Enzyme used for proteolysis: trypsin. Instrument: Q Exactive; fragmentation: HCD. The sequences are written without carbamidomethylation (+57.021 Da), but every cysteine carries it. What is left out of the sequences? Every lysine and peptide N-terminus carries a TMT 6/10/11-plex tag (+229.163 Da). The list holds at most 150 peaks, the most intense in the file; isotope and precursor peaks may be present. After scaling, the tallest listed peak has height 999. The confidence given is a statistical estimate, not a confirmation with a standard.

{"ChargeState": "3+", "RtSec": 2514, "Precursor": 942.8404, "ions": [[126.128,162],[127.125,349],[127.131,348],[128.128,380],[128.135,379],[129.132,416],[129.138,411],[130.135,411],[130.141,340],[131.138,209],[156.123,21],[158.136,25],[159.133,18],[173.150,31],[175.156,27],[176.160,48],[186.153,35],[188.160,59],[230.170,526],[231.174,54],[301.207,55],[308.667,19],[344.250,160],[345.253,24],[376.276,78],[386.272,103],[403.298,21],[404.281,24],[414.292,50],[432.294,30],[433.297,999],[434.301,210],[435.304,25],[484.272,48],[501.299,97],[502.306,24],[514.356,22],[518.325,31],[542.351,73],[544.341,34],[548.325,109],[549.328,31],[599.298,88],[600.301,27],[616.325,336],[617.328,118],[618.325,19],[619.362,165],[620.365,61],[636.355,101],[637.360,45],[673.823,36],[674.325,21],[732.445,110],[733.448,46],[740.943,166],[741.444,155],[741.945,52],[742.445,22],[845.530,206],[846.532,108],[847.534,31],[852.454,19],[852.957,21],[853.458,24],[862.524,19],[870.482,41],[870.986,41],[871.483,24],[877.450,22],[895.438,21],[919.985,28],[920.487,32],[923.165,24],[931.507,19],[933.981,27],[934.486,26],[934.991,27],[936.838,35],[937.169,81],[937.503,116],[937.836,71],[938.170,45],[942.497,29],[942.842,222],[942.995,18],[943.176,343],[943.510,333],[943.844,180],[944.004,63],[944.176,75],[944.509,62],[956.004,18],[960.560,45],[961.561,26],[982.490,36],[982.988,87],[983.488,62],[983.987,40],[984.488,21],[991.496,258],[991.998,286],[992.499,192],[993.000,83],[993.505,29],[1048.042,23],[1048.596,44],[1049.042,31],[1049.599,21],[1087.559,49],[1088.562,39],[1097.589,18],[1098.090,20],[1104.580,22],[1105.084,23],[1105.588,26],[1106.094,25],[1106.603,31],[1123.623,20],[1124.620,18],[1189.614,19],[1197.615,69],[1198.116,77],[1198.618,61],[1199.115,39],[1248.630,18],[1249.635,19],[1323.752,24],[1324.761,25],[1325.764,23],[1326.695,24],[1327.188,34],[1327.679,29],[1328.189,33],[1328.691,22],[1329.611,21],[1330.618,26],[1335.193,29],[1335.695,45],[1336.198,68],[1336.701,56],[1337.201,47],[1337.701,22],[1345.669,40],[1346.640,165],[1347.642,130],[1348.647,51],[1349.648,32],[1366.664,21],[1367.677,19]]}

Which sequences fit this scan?
RDDQTLESGDKYDIIADGK (confidence 99%)

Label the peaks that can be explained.
- 376.276: y1
- 433.297: y2
- 548.325: y3
- 619.362: y4
- 732.445: y5
- 845.530: y6
- 960.560: y7
- 1123.623: y8
- 740.943: y9(2+)
- 870.482: y12(2+)
- 386.272: b1
- 501.299: b2
- 616.325: b3
- 308.667: b3(2+)
- 1087.559: b7
- 1346.640: b10
- 673.823: b10(2+)
- 852.454: b11(2+)
- 933.981: b12(2+)
- 991.496: b13(2+)
- 1048.042: b14(2+)
- 1104.580: b15(2+)
- 1197.615: b17(2+)
- 484.272: b2-NH3
- 599.298: b3-NH3
- 1329.611: b10-NH3
- 982.490: b13-H2O(2+)
- 982.988: b13-NH3(2+)
- 936.838: p-H2O(3+)
- 937.169: p-NH3(3+)
- 942.842: p(3+)
- 636.355: internal-DKY
- 230.170: intact tag
- 126.128: reporter
- 127.125: reporter
- 127.131: reporter
- 128.128: reporter
- 128.135: reporter
- 129.132: reporter
- 129.138: reporter
- 130.135: reporter
- 130.141: reporter
- 131.138: reporter
- 231.174: intact tag M+1
- 434.301: y2 M+1
- 435.304: y2 M+2
- 502.306: b2 M+1
- 549.328: y3 M+1
- 600.301: b3-NH3 M+1
- 617.328: b3 M+1
- 620.365: y4 M+1
- 637.360: internal-DKY M+1
- 674.325: b10(2+) M+1
- 733.448: y5 M+1
- 741.444: y9(2+) M+1
- 741.945: y9(2+) M+2
- 742.445: y9(2+) M+3
- 846.532: y6 M+1
- 847.534: y6 M+2
- 852.957: b11(2+) M+1
- 853.458: b11(2+) M+2
- 870.986: y12(2+) M+1
- 871.483: y12(2+) M+2
- 934.486: b12(2+) M+1
- 934.991: b12(2+) M+2
- 937.503: p-NH3(3+) M+1
- 937.836: p-NH3(3+) M+2
- 938.170: p-NH3(3+) M+3
- 943.176: p(3+) M+1
- 943.510: p(3+) M+2
- 943.844: p(3+) M+3
- 961.561: y7 M+1
- 983.488: b13-NH3(2+) M+1
- 983.987: b13-NH3(2+) M+2
- 984.488: b13-NH3(2+) M+3
- 991.998: b13(2+) M+1
- 992.499: b13(2+) M+2
- 993.000: b13(2+) M+3
- 1088.562: b7 M+1
- 1105.084: b15(2+) M+1
- 1105.588: b15(2+) M+2
- 1106.094: b15(2+) M+3
- 1124.620: y8 M+1
- 1198.116: b17(2+) M+1
- 1198.618: b17(2+) M+2
- 1199.115: b17(2+) M+3
- 1330.618: b10-NH3 M+1
- 1347.642: b10 M+1
- 1348.647: b10 M+2
- 1349.648: b10 M+3

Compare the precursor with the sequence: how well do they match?
Compared with the calculated m/z (942.8411), the error amounts to -0.8 ppm.

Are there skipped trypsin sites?
The count is 2, after R1 and K11.

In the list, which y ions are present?
y1, y2, y3, y4, y5, y6, y7, y8, y9 and y12.